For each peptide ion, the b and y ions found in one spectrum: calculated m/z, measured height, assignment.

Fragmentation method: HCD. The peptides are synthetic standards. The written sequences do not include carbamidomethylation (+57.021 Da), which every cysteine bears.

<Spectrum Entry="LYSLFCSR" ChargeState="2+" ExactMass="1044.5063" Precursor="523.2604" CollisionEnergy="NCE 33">
<peaks>
  <p mz="932.429" intensity="190" ion="y7"/>
  <p mz="769.366" intensity="999" ion="y6"/>
  <p mz="682.334" intensity="151" ion="y5"/>
  <p mz="569.250" intensity="277" ion="y4"/>
  <p mz="422.182" intensity="89" ion="y3"/>
  <p mz="364.187" intensity="47" ion="b3"/>
  <p mz="341.671" intensity="7" ion="y5 2+"/>
  <p mz="285.129" intensity="14" ion="y4 2+"/>
  <p mz="277.155" intensity="97" ion="b2"/>
  <p mz="262.151" intensity="20" ion="y2"/>
  <p mz="175.119" intensity="94" ion="y1"/>
</peaks>
</Spectrum>

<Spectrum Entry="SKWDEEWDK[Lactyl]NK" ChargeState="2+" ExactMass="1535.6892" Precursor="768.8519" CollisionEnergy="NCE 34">
<peaks>
  <p mz="1321.570" intensity="979" ion="y9"/>
  <p mz="1276.548" intensity="285" ion="b9"/>
  <p mz="1135.490" intensity="555" ion="y8"/>
  <p mz="1076.432" intensity="177" ion="b8"/>
  <p mz="1020.463" intensity="440" ion="y7"/>
  <p mz="891.421" intensity="363" ion="y6"/>
  <p mz="762.378" intensity="351" ion="y5"/>
  <p mz="725.336" intensity="114" ion="y10 2+"/>
  <p mz="576.299" intensity="550" ion="y4"/>
  <p mz="517.241" intensity="185" ion="b4"/>
  <p mz="461.272" intensity="557" ion="y3"/>
  <p mz="402.214" intensity="405" ion="b3"/>
  <p mz="261.156" intensity="537" ion="y2"/>
  <p mz="216.134" intensity="999" ion="b2"/>
  <p mz="147.113" intensity="582" ion="y1"/>
</peaks>
</Spectrum>

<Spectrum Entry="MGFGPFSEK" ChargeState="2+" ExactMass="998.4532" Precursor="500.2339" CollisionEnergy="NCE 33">
<peaks>
  <p mz="868.420" intensity="999" ion="y8"/>
  <p mz="811.398" intensity="310" ion="y7"/>
  <p mz="664.330" intensity="832" ion="y6"/>
  <p mz="607.309" intensity="330" ion="y5"/>
  <p mz="510.256" intensity="75" ion="y4"/>
  <p mz="363.187" intensity="362" ion="y3"/>
  <p mz="336.138" intensity="91" ion="b3"/>
  <p mz="304.158" intensity="166" ion="y5 2+"/>
  <p mz="276.155" intensity="96" ion="y2"/>
  <p mz="189.069" intensity="303" ion="b2"/>
  <p mz="147.113" intensity="553" ion="y1"/>
</peaks>
</Spectrum>

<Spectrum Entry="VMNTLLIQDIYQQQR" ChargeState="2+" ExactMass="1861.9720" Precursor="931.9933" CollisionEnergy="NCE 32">
<peaks>
  <p mz="1688.868" intensity="26" ion="b14"/>
  <p mz="1518.828" intensity="50" ion="y12"/>
  <p mz="1417.780" intensity="281" ion="y11"/>
  <p mz="1304.696" intensity="746" ion="y10"/>
  <p mz="1304.692" intensity="746" ion="b11"/>
  <p mz="1191.612" intensity="978" ion="y9"/>
  <p mz="1078.528" intensity="999" ion="y8"/>
  <p mz="950.469" intensity="536" ion="y7"/>
  <p mz="882.459" intensity="23" ion="y14 2+"/>
  <p mz="835.442" intensity="272" ion="y6"/>
  <p mz="785.459" intensity="7" ion="b7"/>
  <p mz="722.358" intensity="341" ion="y5"/>
  <p mz="672.375" intensity="327" ion="b6"/>
  <p mz="596.309" intensity="10" ion="y9 2+"/>
  <p mz="559.295" intensity="872" ion="y4"/>
  <p mz="559.291" intensity="872" ion="b5"/>
  <p mz="475.738" intensity="14" ion="y7 2+"/>
  <p mz="446.207" intensity="527" ion="b4"/>
  <p mz="431.236" intensity="309" ion="y3"/>
  <p mz="345.159" intensity="323" ion="b3"/>
  <p mz="303.178" intensity="137" ion="y2"/>
  <p mz="231.116" intensity="265" ion="b2"/>
  <p mz="175.119" intensity="796" ion="y1"/>
</peaks>
</Spectrum>

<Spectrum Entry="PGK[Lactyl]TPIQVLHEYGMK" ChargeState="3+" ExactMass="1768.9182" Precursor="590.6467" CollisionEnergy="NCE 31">
<peaks>
  <p mz="1492.779" intensity="5" ion="b13"/>
  <p mz="1314.688" intensity="161" ion="y11"/>
  <p mz="1217.635" intensity="35" ion="y10"/>
  <p mz="1104.551" intensity="113" ion="y9"/>
  <p mz="1006.593" intensity="33" ion="b9"/>
  <p mz="976.492" intensity="162" ion="y8"/>
  <p mz="893.509" intensity="83" ion="b8"/>
  <p mz="877.424" intensity="235" ion="y7"/>
  <p mz="836.940" intensity="50" ion="y14 2+"/>
  <p mz="808.429" intensity="55" ion="y13 2+"/>
  <p mz="794.441" intensity="166" ion="b7"/>
  <p mz="764.340" intensity="718" ion="y6"/>
  <p mz="746.893" intensity="36" ion="b13 2+"/>
  <p mz="708.371" intensity="61" ion="y12 2+"/>
  <p mz="666.382" intensity="319" ion="b6"/>
  <p mz="657.847" intensity="300" ion="y11 2+"/>
  <p mz="636.851" intensity="216" ion="b11 2+"/>
  <p mz="627.281" intensity="226" ion="y5"/>
  <p mz="553.298" intensity="249" ion="b5"/>
  <p mz="552.779" intensity="236" ion="y9 2+"/>
  <p mz="498.238" intensity="277" ion="y4"/>
  <p mz="488.750" intensity="9" ion="y8 2+"/>
  <p mz="456.245" intensity="692" ion="b4"/>
  <p mz="447.258" intensity="94" ion="b8 2+"/>
  <p mz="397.724" intensity="92" ion="b7 2+"/>
  <p mz="382.673" intensity="172" ion="y6 2+"/>
  <p mz="355.198" intensity="436" ion="b3"/>
  <p mz="335.175" intensity="355" ion="y3"/>
  <p mz="333.695" intensity="56" ion="b6 2+"/>
  <p mz="278.153" intensity="144" ion="y2"/>
  <p mz="277.153" intensity="73" ion="b5 2+"/>
  <p mz="147.113" intensity="999" ion="y1"/>
</peaks>
</Spectrum>

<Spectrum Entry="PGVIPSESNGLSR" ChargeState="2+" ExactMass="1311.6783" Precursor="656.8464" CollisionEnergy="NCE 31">
<peaks>
  <p mz="1215.633" intensity="30" ion="y12"/>
  <p mz="1158.611" intensity="10" ion="y11"/>
  <p mz="1138.574" intensity="8" ion="b12"/>
  <p mz="1059.543" intensity="85" ion="y10"/>
  <p mz="1051.542" intensity="1" ion="b11"/>
  <p mz="946.459" intensity="999" ion="y9"/>
  <p mz="938.458" intensity="8" ion="b10"/>
  <p mz="849.406" intensity="56" ion="y8"/>
  <p mz="762.374" intensity="7" ion="y7"/>
  <p mz="633.331" intensity="57" ion="y6"/>
  <p mz="551.319" intensity="13" ion="b6"/>
  <p mz="473.733" intensity="112" ion="y9 2+"/>
  <p mz="464.287" intensity="8" ion="b5"/>
  <p mz="432.257" intensity="4" ion="y4"/>
  <p mz="425.207" intensity="41" ion="y8 2+"/>
  <p mz="367.234" intensity="180" ion="b4"/>
  <p mz="254.150" intensity="827" ion="b3"/>
  <p mz="175.119" intensity="232" ion="y1"/>
  <p mz="155.081" intensity="298" ion="b2"/>
</peaks>
</Spectrum>

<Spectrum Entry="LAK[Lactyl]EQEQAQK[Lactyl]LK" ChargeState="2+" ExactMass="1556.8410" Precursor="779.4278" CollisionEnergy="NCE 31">
<peaks>
  <p mz="1373.727" intensity="18" ion="y10"/>
  <p mz="1173.611" intensity="110" ion="y9"/>
  <p mz="1044.568" intensity="89" ion="y8"/>
  <p mz="970.484" intensity="46" ion="b8"/>
  <p mz="916.510" intensity="47" ion="y7"/>
  <p mz="899.447" intensity="6" ion="b7"/>
  <p mz="771.388" intensity="6" ion="b6"/>
  <p mz="706.375" intensity="34" ion="b11 2+"/>
  <p mz="687.367" intensity="164" ion="y10 2+"/>
  <p mz="659.409" intensity="36" ion="y5"/>
  <p mz="642.346" intensity="78" ion="b5"/>
  <p mz="588.372" intensity="51" ion="y4"/>
  <p mz="587.309" intensity="34" ion="y9 2+"/>
  <p mz="514.287" intensity="48" ion="b4"/>
  <p mz="460.313" intensity="110" ion="y3"/>
  <p mz="386.198" intensity="36" ion="b6 2+"/>
  <p mz="385.245" intensity="999" ion="b3"/>
  <p mz="260.197" intensity="30" ion="y2"/>
  <p mz="185.128" intensity="27" ion="b2"/>
  <p mz="147.113" intensity="247" ion="y1"/>
</peaks>
</Spectrum>

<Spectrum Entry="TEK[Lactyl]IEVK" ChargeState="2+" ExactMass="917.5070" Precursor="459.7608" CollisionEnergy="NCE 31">
<peaks>
  <p mz="817.467" intensity="252" ion="y6"/>
  <p mz="772.409" intensity="127" ion="b6"/>
  <p mz="688.424" intensity="708" ion="y5"/>
  <p mz="673.340" intensity="21" ion="b5"/>
  <p mz="544.298" intensity="71" ion="b4"/>
  <p mz="488.308" intensity="274" ion="y4"/>
  <p mz="431.214" intensity="179" ion="b3"/>
  <p mz="409.237" intensity="40" ion="y6 2+"/>
  <p mz="375.224" intensity="266" ion="y3"/>
  <p mz="344.716" intensity="59" ion="y5 2+"/>
  <p mz="246.181" intensity="677" ion="y2"/>
  <p mz="231.098" intensity="307" ion="b2"/>
  <p mz="147.113" intensity="999" ion="y1"/>
</peaks>
</Spectrum>

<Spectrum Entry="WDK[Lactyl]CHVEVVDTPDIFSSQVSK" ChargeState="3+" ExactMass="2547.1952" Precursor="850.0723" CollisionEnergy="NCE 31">
<peaks>
  <p mz="1538.694" intensity="20" ion="b12"/>
  <p mz="1323.643" intensity="171" ion="y12"/>
  <p mz="1208.616" intensity="95" ion="y11"/>
  <p mz="1124.052" intensity="62" ion="y19 2+"/>
  <p mz="1108.502" intensity="14" ion="b18 2+"/>
  <p mz="1107.568" intensity="953" ion="y10"/>
  <p mz="1023.994" intensity="39" ion="y18 2+"/>
  <p mz="1010.515" intensity="468" ion="y9"/>
  <p mz="898.388" intensity="18" ion="b6"/>
  <p mz="895.488" intensity="325" ion="y8"/>
  <p mz="883.906" intensity="13" ion="b14 2+"/>
  <p mz="799.319" intensity="16" ion="b5"/>
  <p mz="782.404" intensity="896" ion="y7"/>
  <p mz="635.336" intensity="999" ion="y6"/>
  <p mz="604.812" intensity="151" ion="y11 2+"/>
  <p mz="554.288" intensity="713" ion="y10 2+"/>
  <p mz="548.304" intensity="326" ion="y5"/>
  <p mz="502.230" intensity="276" ion="b3"/>
  <p mz="461.272" intensity="118" ion="y4"/>
  <p mz="333.213" intensity="134" ion="y3"/>
  <p mz="302.114" intensity="70" ion="b2"/>
  <p mz="234.145" intensity="435" ion="y2"/>
  <p mz="147.113" intensity="146" ion="y1"/>
</peaks>
</Spectrum>

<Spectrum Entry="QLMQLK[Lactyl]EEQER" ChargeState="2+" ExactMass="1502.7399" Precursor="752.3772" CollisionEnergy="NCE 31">
<peaks>
  <p mz="1375.689" intensity="57" ion="y10"/>
  <p mz="1329.635" intensity="2" ion="b10"/>
  <p mz="1262.604" intensity="766" ion="y9"/>
  <p mz="1200.593" intensity="2" ion="b9"/>
  <p mz="1131.564" intensity="523" ion="y8"/>
  <p mz="1003.505" intensity="737" ion="y7"/>
  <p mz="890.421" intensity="999" ion="y6"/>
  <p mz="814.449" intensity="8" ion="b6"/>
  <p mz="690.305" intensity="601" ion="y5"/>
  <p mz="688.348" intensity="6" ion="y10 2+"/>
  <p mz="665.321" intensity="1" ion="b10 2+"/>
  <p mz="631.806" intensity="35" ion="y9 2+"/>
  <p mz="614.333" intensity="41" ion="b5"/>
  <p mz="566.286" intensity="9" ion="y8 2+"/>
  <p mz="561.263" intensity="371" ion="y4"/>
  <p mz="502.256" intensity="56" ion="y7 2+"/>
  <p mz="501.249" intensity="66" ion="b4"/>
  <p mz="445.714" intensity="62" ion="y6 2+"/>
  <p mz="432.220" intensity="235" ion="y3"/>
  <p mz="373.190" intensity="480" ion="b3"/>
  <p mz="304.162" intensity="166" ion="y2"/>
  <p mz="242.150" intensity="526" ion="b2"/>
  <p mz="175.119" intensity="321" ion="y1"/>
</peaks>
</Spectrum>

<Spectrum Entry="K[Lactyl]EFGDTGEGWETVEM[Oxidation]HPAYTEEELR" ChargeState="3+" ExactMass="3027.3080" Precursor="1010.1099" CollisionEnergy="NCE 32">
<peaks>
  <p mz="1720.785" intensity="24" ion="y14"/>
  <p mz="1619.737" intensity="13" ion="y13"/>
  <p mz="1520.669" intensity="11" ion="y12"/>
  <p mz="1409.586" intensity="13" ion="b12"/>
  <p mz="1391.626" intensity="84" ion="y11"/>
  <p mz="1350.082" intensity="570" ion="y23 2+"/>
  <p mz="1308.538" intensity="8" ion="b11"/>
  <p mz="1276.548" intensity="307" ion="y22 2+"/>
  <p mz="1248.037" intensity="62" ion="y21 2+"/>
  <p mz="1190.524" intensity="253" ion="y20 2+"/>
  <p mz="1179.495" intensity="25" ion="b10"/>
  <p mz="1140.000" intensity="153" ion="y19 2+"/>
  <p mz="1111.489" intensity="7" ion="y18 2+"/>
  <p mz="1107.532" intensity="687" ion="y9"/>
  <p mz="1046.968" intensity="149" ion="y17 2+"/>
  <p mz="1018.457" intensity="55" ion="y16 2+"/>
  <p mz="1009.925" intensity="91" ion="b17 2+"/>
  <p mz="939.442" intensity="62" ion="y7"/>
  <p mz="936.395" intensity="29" ion="b8"/>
  <p mz="925.417" intensity="10" ion="y15 2+"/>
  <p mz="860.896" intensity="142" ion="y14 2+"/>
  <p mz="819.352" intensity="66" ion="b14 2+"/>
  <p mz="810.372" intensity="49" ion="y13 2+"/>
  <p mz="807.352" intensity="27" ion="b7"/>
  <p mz="776.378" intensity="102" ion="y6"/>
  <p mz="760.838" intensity="157" ion="y12 2+"/>
  <p mz="754.831" intensity="29" ion="b13 2+"/>
  <p mz="750.330" intensity="61" ion="b6"/>
  <p mz="696.317" intensity="102" ion="y11 2+"/>
  <p mz="675.331" intensity="33" ion="y5"/>
  <p mz="649.283" intensity="150" ion="b5"/>
  <p mz="622.799" intensity="52" ion="y10 2+"/>
  <p mz="554.269" intensity="77" ion="y9 2+"/>
  <p mz="546.288" intensity="52" ion="y4"/>
  <p mz="534.256" intensity="46" ion="b4"/>
  <p mz="477.234" intensity="425" ion="b3"/>
  <p mz="417.246" intensity="40" ion="y3"/>
  <p mz="330.166" intensity="999" ion="b2"/>
  <p mz="288.203" intensity="137" ion="y2"/>
  <p mz="175.119" intensity="267" ion="y1"/>
</peaks>
</Spectrum>